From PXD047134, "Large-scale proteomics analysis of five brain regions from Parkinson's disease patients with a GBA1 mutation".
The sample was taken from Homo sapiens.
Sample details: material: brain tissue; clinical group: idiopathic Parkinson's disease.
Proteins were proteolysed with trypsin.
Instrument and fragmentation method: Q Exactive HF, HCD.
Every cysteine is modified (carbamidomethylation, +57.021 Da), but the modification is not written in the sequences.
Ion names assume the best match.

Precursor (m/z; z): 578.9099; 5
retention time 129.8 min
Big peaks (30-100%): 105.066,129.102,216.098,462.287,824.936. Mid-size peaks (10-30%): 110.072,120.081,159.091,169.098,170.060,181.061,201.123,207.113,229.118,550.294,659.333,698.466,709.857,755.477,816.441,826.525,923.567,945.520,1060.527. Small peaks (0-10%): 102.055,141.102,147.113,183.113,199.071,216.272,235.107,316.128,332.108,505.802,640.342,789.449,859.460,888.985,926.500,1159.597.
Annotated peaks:
- y1+ +K, 147.11
- y9+, 1060.53
- y10+ +V, 1159.60
- y15++, 824.94
- y15+++, 550.29
- y16++ +K, 888.99
- y17++ +L, 945.52
- y22+++, 816.44
- y23+++ +E, 859.46
- b2+ +SQ, 216.10
- y1-H2O+, 129.10
- b2-NH3+, 199.07
- internal TDD, 332.11
- immonium E, 102.06
- immonium H, 110.07
Candidates: {"SQVETDDLILKPGVVHVIDVDRGEEK": "90%"}
Formula: C125H208N34O44 | Precursor error: +1.6 ppm | Explained intensity: 37% | Cleavages seen: 9 of 25 | Protein match: Aquaporin-4 (AQP4, P55087) | Residues the ladder does not order: S1-Q2, T5-I9, P12-H16, I18-E25